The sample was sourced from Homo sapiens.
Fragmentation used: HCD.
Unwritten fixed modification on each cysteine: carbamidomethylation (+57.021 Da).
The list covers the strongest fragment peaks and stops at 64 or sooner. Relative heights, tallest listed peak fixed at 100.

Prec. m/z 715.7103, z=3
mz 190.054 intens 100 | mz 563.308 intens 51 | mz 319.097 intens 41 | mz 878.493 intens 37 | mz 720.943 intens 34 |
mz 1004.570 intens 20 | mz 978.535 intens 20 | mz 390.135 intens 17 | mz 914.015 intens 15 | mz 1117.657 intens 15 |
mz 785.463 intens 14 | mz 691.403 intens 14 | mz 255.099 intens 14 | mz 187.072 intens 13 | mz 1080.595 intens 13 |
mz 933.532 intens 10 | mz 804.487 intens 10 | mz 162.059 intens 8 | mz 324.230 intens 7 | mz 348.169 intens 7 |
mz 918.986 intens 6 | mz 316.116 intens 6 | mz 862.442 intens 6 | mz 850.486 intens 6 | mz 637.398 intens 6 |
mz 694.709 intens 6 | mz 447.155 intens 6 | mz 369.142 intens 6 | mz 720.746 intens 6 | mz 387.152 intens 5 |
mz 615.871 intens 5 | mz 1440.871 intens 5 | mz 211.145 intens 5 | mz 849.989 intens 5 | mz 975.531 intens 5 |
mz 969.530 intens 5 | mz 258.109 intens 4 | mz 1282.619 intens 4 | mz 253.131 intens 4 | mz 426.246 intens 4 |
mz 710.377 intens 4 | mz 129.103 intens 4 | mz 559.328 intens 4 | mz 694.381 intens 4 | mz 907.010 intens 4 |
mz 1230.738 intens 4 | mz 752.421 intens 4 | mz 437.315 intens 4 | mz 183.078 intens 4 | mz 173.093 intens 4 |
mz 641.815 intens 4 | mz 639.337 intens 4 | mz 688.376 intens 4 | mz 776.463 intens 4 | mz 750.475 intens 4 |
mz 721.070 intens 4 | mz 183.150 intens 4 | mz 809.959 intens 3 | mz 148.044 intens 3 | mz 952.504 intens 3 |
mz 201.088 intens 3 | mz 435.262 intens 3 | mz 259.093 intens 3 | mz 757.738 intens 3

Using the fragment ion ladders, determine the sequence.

From precursor m/z 715.7103 and charge 3+, the neutral mass comes to 2144.109 Da.

The y ions, taken from the C-terminus, build up from water plus a proton (19.018):
y2 253.131: +234.113 = perhaps A + Y, or F + S, or H + P (order unknown)
y ion 563.308: +310.177 = a stretch that the mass alone does not identify
y ion 691.403: +128.095 = K
y ion 804.487: +113.084 = L/I
y ion 933.532: +129.045 = E
y ion 1004.570: +71.038 = A
y ion 1117.657: +113.087 = L/I
y ion 1230.738: +113.081 = L/I
y ion 1440.871: +210.133 = perhaps L/I + P (order unknown)
Gap between the last y ion and the whole peptide (MH+): 704.25 = a stretch that the mass alone does not identify

The b ions, taken from the N-terminus, build up from a proton (1.007):
b1 190.054: +189.047 = M(+15.99) with the terminal +42.01
b2 319.097: +129.043 = E
b3 390.135: +71.038 = A
b4 447.155: +57.020 = G

The complement of y 1440.871 lies 258.10 from b 447.155: a gap consistent with E + E

Together the steps give [+42.0106]-M[+15.9949]EAG[258.10][210.133]LLAELK[310.177][234.113], with each open stretch written as its mass. Each L may be isoleucine.

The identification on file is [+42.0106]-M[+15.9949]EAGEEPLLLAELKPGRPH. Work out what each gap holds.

258.10 Da is EE, whose residues add up to 258.085.
210.133 Da is PL, whose residues add up to 210.137.
310.177 Da is PGR, whose residues add up to 310.175.
234.113 Da is PH, whose residues add up to 234.112.
The peptide's calculated mass is 2144.094 Da.

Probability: 99%
Peak labels: {"162.059": "a_1", "173.093": "int(EA-28)", "183.078": "int(EA-18)", "183.150": "int(PL-28)", "187.072": "int(GE)", "190.054": "b_1", "201.088": "int(EA)", "211.145": "int(PL)", "253.131": "y_2", "255.099": "b_2-64", "258.109": "int(EAG)", "259.093": "int(EE)", "316.116": "int(GEE)", "319.097": "b_2", "324.230": "int(PLL)", "387.152": "int(EAGE)", "390.135": "b_3", "437.315": "int(PLLL)", "447.155": "b_4", "559.328": "y_10^2+", "563.308": "y_5", "615.871": "y_11^2+", "637.398": "int(PLLLAE)", "691.403": "y_6", "694.381": "precursor-64^3+", "694.709": "precursor-64^3+ isotope", "720.943": "y_13^2+", "776.463": "y_14-18^2+", "785.463": "y_14^2+", "804.487": "y_7", "849.989": "y_15^2+", "850.486": "y_15^2+ isotope", "878.493": "y_16^2+", "914.015": "y_17^2+", "933.532": "y_8", "969.530": "y_18-18^2+", "978.535": "y_18^2+", "1004.570": "y_9", "1117.657": "y_10", "1230.738": "y_11", "1440.871": "y_13"}